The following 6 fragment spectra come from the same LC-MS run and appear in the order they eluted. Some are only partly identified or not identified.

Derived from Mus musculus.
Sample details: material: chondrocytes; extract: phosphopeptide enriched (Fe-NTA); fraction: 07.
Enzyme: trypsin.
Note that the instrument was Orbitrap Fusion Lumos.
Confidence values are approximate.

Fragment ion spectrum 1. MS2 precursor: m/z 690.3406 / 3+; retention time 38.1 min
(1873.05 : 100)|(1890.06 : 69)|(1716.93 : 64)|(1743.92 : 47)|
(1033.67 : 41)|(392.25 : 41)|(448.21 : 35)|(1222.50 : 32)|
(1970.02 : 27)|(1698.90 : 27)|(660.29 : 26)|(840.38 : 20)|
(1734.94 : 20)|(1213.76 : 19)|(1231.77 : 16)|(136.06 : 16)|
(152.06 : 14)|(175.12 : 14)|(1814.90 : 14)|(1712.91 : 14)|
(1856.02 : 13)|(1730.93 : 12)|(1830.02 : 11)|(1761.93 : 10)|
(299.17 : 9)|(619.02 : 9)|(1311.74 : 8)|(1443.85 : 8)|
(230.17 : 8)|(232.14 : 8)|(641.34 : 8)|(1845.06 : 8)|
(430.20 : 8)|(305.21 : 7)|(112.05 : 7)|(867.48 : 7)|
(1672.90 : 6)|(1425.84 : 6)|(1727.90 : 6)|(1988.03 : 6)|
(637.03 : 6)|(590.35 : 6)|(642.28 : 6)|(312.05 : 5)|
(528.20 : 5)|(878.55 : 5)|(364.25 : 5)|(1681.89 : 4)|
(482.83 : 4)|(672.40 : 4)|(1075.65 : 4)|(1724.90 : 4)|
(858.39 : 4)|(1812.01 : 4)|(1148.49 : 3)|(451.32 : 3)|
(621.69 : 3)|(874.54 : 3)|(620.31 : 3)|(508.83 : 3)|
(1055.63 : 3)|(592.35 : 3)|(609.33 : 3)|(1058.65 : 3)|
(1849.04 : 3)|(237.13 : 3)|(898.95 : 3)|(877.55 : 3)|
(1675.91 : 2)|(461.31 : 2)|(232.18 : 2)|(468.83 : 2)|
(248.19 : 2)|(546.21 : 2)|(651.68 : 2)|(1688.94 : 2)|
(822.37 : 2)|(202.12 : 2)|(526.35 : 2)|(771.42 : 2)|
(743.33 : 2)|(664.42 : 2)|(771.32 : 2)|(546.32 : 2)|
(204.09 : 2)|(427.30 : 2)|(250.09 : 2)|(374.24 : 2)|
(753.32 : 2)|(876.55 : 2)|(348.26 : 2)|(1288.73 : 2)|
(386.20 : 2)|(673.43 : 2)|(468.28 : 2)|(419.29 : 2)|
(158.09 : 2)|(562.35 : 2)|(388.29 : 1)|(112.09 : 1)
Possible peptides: {"(+304.21)-RAK(+304.21)S(+79.97)PT(+79.97)PDGSER": 0.99}
Intensity explained: 18%
Bonds covered: 5 of 11
Organism: Mus musculus
Order not fixed by the main ion series: A2-K3, S4-T6, P7-D8, G9-E11
Peak annotations: {"112.09": "imm(R-NH3)", "158.09": "y(1)-NH3+", "175.12": "y(1)+", "305.21": "intact tag", "430.20": "y(4)-H2O+", "448.21": "y(4)+", "461.31": "b(1)+", "482.83": "b(3)++", "546.21": "y(5)-NH3+", "642.28": "y(6)-H2O+", "660.29": "y(6)+", "743.33": "y(7)-H3PO4+", "840.38": "y(8)-H3PO4+", "898.95": "b(11)-H3PO4++", "1033.67": "b(4)-H3PO4+", "1311.74": "b(6)-H3PO4+"}

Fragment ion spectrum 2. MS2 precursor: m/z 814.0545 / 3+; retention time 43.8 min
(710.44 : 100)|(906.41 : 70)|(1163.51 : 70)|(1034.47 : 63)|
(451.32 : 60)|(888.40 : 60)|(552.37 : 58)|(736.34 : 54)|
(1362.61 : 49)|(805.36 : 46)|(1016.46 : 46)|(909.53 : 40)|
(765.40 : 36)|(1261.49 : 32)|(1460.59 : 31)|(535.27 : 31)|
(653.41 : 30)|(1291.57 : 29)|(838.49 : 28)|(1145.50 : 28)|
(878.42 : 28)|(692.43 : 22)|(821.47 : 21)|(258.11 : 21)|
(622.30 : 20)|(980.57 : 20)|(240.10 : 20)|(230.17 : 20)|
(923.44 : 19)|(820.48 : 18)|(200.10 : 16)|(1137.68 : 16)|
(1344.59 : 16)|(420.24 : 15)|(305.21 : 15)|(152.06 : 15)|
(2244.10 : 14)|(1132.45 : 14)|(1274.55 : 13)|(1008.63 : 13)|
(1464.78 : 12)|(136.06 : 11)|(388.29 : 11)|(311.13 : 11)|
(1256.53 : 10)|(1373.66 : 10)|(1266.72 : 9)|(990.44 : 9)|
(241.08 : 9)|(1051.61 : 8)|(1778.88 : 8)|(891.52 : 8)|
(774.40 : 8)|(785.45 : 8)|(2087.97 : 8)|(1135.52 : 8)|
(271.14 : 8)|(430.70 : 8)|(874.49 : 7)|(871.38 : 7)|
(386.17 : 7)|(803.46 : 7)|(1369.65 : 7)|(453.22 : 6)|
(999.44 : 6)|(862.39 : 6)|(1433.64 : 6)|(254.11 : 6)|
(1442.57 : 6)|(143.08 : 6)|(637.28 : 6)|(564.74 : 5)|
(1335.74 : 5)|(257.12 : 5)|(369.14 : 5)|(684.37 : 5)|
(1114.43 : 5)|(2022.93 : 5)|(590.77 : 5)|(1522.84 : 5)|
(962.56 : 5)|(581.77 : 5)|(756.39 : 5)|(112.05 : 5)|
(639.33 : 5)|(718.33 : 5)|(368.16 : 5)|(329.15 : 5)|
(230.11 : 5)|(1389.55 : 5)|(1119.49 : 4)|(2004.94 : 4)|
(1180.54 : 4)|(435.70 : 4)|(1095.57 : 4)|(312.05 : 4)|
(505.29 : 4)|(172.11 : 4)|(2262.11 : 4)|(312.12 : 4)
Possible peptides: {"(+304.21)-DDSNS(+79.97)TQEQAAAQGTTK(+304.21)": 0.90, "(+304.21)-DDSNST(+79.97)QEQAAAQGTTK(+304.21)": 0.05}
Positional isomers that this scan does not fully resolve.
Intensity explained: 65%
Bonds covered: 14 of 16
Organism: Mus musculus
Order not fixed by the main ion series: S5-Q7
Peak annotations (first sequence): {"143.08": "int AA", "172.11": "int QA-CO", "200.10": "int QA", "230.11": "int TQ", "240.10": "int QE-H2O", "257.12": "int AQG", "258.11": "int QE", "271.14": "int QAA", "305.21": "intact tag", "311.13": "int EQA-H2O", "329.15": "int EQA", "368.16": "int QEQ-H2O", "386.17": "int QEQ", "420.24": "b(1)+", "451.32": "y(1)+", "535.27": "b(2)+", "552.37": "y(2)+", "622.30": "b(3)+", "653.41": "y(3)+", "692.43": "y(4)-H2O+", "710.44": "y(4)+", "718.33": "b(4)-H2O+", "736.34": "b(4)+", "805.36": "b(5)-H3PO4+", "820.48": "y(5)-H2O+", "821.47": "y(5)-NH3+", "838.49": "y(5)+", "891.52": "y(6)-H2O+", "906.41": "b(6)-H3PO4+", "909.53": "y(6)+", "962.56": "y(7)-H2O+", "980.57": "y(7)+", "1034.47": "b(7)-H3PO4+", "1051.61": "y(8)+", "1114.43": "b(7)-H2O+", "1132.45": "b(7)+", "1163.51": "b(8)-H3PO4+", "1261.49": "b(8)+", "1291.57": "b(9)-H3PO4+", "1362.61": "b(10)-H3PO4+", "1389.55": "b(9)+", "1433.64": "b(11)-H3PO4+", "1442.57": "b(10)-H2O+", "1460.59": "b(10)+"}

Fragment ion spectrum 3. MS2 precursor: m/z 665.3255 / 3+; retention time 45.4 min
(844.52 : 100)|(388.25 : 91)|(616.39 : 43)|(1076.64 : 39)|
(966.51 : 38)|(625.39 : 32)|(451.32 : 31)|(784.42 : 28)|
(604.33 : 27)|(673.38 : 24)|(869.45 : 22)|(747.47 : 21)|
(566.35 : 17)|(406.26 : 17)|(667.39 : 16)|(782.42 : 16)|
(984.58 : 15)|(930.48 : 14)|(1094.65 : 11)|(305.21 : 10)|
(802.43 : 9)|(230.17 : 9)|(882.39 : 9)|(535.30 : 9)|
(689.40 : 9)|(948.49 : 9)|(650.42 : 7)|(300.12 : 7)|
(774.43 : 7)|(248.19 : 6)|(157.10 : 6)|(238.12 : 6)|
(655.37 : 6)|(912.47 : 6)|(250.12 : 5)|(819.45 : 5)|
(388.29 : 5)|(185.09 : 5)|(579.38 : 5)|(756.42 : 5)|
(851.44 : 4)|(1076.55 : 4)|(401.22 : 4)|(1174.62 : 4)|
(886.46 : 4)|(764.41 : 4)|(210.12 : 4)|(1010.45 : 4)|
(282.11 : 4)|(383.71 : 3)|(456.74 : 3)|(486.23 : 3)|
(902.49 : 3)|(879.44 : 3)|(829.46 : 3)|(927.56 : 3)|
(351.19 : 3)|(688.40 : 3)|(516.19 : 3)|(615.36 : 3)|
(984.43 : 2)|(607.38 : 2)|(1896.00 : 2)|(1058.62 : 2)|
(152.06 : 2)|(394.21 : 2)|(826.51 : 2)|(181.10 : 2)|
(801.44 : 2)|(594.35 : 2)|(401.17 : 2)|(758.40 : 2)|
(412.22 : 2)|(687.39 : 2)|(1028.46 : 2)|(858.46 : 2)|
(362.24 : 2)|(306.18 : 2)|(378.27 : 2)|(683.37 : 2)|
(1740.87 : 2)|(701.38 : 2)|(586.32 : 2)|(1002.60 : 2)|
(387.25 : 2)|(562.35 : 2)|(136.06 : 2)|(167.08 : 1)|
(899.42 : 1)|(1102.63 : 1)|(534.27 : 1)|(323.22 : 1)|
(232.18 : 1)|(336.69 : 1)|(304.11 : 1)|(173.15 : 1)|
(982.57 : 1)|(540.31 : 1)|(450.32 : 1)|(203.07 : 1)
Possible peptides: {"(+304.21)-TES(+79.97)PTQPSDTDK(+304.21)": 0.99}
Intensity explained: 32%
Bonds covered: 8 of 11
Organism: Mus musculus
Order not fixed by the main ion series: S3-Q6
Peak annotations: {"282.11": "int PSD-H2O", "300.12": "int PSD", "304.11": "int SDT", "305.21": "intact tag", "378.27": "a(1)+", "401.17": "int PSDT", "406.26": "b(1)+", "451.32": "y(1)+", "516.19": "int PSDTD", "535.30": "b(2)+", "566.35": "y(2)+", "604.33": "b(3)-H3PO4+", "667.39": "y(3)+", "701.38": "b(4)-H3PO4+", "764.41": "y(4)-H2O+", "782.42": "y(4)+", "802.43": "b(5)-H3PO4+", "851.44": "y(5)-H2O+", "869.45": "y(5)+", "882.39": "b(5)-H2O+", "930.48": "b(6)-H3PO4+", "948.49": "y(6)-H2O+", "966.51": "y(6)+", "1010.45": "b(6)-H2O+", "1028.46": "b(6)+", "1076.55": "y(7)-H2O+"}

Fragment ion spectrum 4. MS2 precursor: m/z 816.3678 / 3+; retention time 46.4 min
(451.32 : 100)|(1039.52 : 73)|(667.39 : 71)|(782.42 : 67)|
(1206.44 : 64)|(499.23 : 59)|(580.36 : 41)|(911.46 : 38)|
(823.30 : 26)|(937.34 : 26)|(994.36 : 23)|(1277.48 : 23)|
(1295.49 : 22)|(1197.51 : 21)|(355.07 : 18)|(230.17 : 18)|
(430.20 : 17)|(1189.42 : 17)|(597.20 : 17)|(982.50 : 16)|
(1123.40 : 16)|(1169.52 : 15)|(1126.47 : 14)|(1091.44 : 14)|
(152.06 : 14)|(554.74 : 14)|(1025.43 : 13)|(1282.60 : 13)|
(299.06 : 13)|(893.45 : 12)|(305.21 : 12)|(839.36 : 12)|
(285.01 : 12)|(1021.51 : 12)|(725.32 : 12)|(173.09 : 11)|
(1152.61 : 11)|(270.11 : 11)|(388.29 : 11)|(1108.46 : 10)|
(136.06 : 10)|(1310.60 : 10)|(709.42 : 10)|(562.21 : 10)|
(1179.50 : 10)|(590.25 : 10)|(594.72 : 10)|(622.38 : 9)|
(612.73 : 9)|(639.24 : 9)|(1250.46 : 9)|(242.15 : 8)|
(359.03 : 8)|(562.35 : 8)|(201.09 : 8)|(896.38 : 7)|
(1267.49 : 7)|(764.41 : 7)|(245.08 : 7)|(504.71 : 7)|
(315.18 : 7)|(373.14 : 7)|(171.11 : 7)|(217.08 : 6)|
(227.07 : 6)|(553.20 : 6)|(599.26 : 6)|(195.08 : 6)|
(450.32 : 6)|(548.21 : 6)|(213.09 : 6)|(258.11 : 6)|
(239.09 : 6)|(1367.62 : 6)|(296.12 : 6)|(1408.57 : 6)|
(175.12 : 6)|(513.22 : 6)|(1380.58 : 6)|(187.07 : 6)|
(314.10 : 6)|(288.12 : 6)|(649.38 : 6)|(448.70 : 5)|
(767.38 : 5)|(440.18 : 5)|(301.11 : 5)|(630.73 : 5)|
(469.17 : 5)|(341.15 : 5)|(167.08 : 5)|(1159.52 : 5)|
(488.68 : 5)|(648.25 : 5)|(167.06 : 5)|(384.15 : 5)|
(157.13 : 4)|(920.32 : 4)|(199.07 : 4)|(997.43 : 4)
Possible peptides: {"(+42.01)-MLSC(+57.02)NIC(+57.02)GETVNSEPDM(+15.99)K(+304.21)": 0.55}
Peak annotations: {"305.21": "intact tag", "451.32": "y(1)+", "648.25": "b(5)+", "649.38": "y(3)-CH4SO+"}

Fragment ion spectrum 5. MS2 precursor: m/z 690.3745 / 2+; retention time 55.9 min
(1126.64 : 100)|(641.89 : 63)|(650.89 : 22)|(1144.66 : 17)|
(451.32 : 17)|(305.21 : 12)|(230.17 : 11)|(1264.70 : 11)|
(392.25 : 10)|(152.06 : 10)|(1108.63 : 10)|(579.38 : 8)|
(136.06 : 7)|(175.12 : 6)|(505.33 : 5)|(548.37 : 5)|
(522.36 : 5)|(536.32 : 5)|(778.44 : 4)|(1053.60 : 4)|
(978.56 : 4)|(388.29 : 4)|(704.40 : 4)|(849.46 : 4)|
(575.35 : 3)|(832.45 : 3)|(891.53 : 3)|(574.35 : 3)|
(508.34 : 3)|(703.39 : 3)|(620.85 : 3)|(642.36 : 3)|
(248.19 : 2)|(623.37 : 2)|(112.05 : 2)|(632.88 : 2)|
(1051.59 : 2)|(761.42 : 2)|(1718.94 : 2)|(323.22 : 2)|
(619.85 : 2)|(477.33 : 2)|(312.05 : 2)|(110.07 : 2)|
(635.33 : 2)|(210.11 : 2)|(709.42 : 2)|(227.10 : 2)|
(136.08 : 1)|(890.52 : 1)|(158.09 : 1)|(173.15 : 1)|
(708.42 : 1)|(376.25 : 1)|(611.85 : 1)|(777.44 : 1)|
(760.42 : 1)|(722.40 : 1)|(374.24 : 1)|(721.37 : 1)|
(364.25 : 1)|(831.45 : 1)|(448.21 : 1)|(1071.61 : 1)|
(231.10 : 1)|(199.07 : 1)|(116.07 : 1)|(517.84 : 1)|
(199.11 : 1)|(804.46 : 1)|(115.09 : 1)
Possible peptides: {"(+304.21)-SLS(+79.97)EGAK(+304.21)": 0.90}
Intensity explained: 17%
Bonds covered: 6 of 6
Organism: Mus musculus
Order not fixed by the main ion series: none
Peak annotations: {"305.21": "intact tag", "364.25": "a(1)+", "392.25": "b(1)+", "451.32": "y(1)+", "477.33": "a(2)+", "505.33": "b(2)+", "522.36": "y(2)+", "574.35": "b(3)-H3PO4+", "579.38": "y(3)+", "703.39": "b(4)-H3PO4+", "708.42": "y(4)+", "760.42": "b(5)-H3PO4+", "777.44": "y(5)-H3PO4+", "831.45": "b(6)-H3PO4+", "890.52": "y(6)-H3PO4+"}

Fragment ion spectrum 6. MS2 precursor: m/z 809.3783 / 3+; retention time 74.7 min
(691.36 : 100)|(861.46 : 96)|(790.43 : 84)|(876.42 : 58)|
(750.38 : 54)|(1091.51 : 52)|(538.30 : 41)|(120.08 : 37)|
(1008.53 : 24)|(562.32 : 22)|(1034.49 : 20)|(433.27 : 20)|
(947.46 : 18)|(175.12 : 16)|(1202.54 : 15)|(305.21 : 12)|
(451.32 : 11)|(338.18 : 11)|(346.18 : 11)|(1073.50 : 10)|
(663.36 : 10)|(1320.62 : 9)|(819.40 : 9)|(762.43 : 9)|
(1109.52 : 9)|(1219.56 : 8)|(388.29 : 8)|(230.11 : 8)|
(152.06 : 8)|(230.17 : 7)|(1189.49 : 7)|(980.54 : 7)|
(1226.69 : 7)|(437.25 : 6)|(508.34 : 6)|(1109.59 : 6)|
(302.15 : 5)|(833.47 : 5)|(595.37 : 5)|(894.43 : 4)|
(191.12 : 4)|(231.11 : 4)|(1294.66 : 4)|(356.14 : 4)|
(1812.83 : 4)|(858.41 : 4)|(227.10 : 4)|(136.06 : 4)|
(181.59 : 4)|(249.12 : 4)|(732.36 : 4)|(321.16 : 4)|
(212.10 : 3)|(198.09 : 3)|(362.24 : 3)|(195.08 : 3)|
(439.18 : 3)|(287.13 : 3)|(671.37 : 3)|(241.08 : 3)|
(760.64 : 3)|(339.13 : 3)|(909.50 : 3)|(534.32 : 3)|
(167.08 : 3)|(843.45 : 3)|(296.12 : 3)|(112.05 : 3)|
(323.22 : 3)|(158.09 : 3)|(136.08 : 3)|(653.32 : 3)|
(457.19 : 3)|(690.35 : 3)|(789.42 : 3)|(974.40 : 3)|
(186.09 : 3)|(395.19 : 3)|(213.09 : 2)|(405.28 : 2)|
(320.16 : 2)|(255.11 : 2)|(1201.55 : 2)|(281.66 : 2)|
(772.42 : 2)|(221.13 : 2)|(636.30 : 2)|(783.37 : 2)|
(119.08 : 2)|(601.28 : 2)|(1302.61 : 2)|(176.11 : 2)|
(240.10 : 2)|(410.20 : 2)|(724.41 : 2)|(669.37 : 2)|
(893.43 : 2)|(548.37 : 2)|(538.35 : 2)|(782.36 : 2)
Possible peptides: {"(+304.21)-QEEVAFTQGSAGS(+79.97)PDTVYR": 0.99}
Intensity explained: 80%
Bonds covered: 16 of 18
Organism: Mus musculus
Order not fixed by the main ion series: S10-A11, G12-S13
Peak annotations: {"120.08": "imm(F)", "136.08": "imm(Y)", "158.09": "y(1)-NH3+", "175.12": "y(1)+", "186.09": "int QG", "212.10": "int TQ-H2O", "213.09": "int PD", "221.13": "int FT-CO", "230.11": "int TQ", "231.11": "int FT-H2O", "249.12": "int FT", "287.13": "int TQG", "302.15": "int AFT-H2O", "305.21": "intact tag", "320.16": "int AFT", "321.16": "y(2)-NH3+", "338.18": "y(2)+", "405.28": "a(1)+", "410.20": "y(7)-H3PO4++", "433.27": "b(1)+", "437.25": "y(3)+", "534.32": "a(2)+", "538.30": "y(4)+", "562.32": "b(2)+", "636.30": "y(5)-NH3+", "653.32": "y(5)+", "663.36": "a(3)+", "691.36": "b(3)+", "732.36": "y(6)-H2O+", "750.38": "y(6)+", "762.43": "a(4)+", "772.42": "b(4)-H2O+", "790.43": "b(4)+", "819.40": "y(7)-H3PO4+", "833.47": "a(5)+", "843.45": "b(5)-H2O+", "861.46": "b(5)+", "876.42": "y(8)-H3PO4+", "947.46": "y(9)-H3PO4+", "974.40": "y(8)+", "980.54": "a(6)+", "1008.53": "b(6)+", "1034.49": "y(10)-H3PO4+", "1091.51": "y(11)-H3PO4+", "1109.59": "b(7)+", "1189.49": "y(11)+", "1219.56": "y(12)-H3PO4+", "1294.66": "b(9)+", "1320.62": "y(13)-H3PO4+"}